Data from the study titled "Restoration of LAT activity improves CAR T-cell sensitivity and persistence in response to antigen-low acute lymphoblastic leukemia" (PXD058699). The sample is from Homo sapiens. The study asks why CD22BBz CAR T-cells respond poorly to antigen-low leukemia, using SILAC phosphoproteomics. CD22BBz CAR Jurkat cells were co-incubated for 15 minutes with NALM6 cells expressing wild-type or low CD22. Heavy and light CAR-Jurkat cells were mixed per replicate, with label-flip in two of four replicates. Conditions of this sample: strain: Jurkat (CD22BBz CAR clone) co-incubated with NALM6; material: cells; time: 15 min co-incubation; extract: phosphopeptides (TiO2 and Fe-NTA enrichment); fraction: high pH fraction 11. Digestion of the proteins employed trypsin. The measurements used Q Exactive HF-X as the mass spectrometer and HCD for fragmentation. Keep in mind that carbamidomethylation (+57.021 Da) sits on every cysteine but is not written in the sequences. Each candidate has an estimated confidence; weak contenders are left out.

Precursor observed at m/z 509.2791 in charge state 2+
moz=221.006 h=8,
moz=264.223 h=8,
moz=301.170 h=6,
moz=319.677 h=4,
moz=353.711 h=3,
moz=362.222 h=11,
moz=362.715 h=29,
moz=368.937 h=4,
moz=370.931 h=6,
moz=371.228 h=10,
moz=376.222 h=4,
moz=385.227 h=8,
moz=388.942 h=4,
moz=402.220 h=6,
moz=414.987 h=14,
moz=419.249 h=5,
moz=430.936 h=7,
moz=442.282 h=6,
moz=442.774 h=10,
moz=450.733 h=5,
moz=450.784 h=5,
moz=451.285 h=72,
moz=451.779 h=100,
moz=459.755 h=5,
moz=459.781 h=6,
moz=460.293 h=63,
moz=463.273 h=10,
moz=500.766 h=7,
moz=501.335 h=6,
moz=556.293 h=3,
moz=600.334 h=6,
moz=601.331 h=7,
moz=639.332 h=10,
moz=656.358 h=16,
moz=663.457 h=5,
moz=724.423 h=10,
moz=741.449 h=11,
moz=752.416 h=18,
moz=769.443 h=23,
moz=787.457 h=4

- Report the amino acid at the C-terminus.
  K, lysine.

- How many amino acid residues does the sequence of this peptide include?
  8 residues.

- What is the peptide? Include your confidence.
  #1 QQR[+6.0201]PGT[+79.9663]IK[+4.0251], probability 99%

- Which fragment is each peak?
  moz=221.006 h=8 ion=?,
moz=264.223 h=8 ion=y2,
moz=301.170 h=6 ion=?,
moz=319.677 h=4 ion=?,
moz=353.711 h=3 ion=?,
moz=362.222 h=11 ion=?,
moz=362.715 h=29 ion=?,
moz=368.937 h=4 ion=?,
moz=370.931 h=6 ion=?,
moz=371.228 h=10 ion=?,
moz=376.222 h=4 ion=?,
moz=385.227 h=8 ion=b7-H3PO4 2+,
moz=388.942 h=4 ion=?,
moz=402.220 h=6 ion=b3-NH3,
moz=414.987 h=14 ion=?,
moz=419.249 h=5 ion=b3,
moz=430.936 h=7 ion=?,
moz=442.282 h=6 ion=?,
moz=442.774 h=10 ion=?,
moz=450.733 h=5 ion=?,
moz=450.784 h=5 ion=?,
moz=451.285 h=72 ion=?,
moz=451.779 h=100 ion=?,
moz=459.755 h=5 ion=?,
moz=459.781 h=6 ion=?,
moz=460.293 h=63 ion=parent-H3PO4 2+,
moz=463.273 h=10 ion=?,
moz=500.766 h=7 ion=parent-NH3 2+,
moz=501.335 h=6 ion=y5-H3PO4,
moz=556.293 h=3 ion=b5-NH3,
moz=600.334 h=6 ion=?,
moz=601.331 h=7 ion=?,
moz=639.332 h=10 ion=?,
moz=656.358 h=16 ion=b6-H3PO4,
moz=663.457 h=5 ion=y6-H3PO4,
moz=724.423 h=10 ion=?,
moz=741.449 h=11 ion=?,
moz=752.416 h=18 ion=?,
moz=769.443 h=23 ion=b7-H3PO4,
moz=787.457 h=4 ion=?

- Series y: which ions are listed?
  y2.

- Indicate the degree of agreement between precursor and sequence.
  The error is +2.3 ppm, given a calculated m/z of 509.2779.

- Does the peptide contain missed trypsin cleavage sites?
  No site was missed.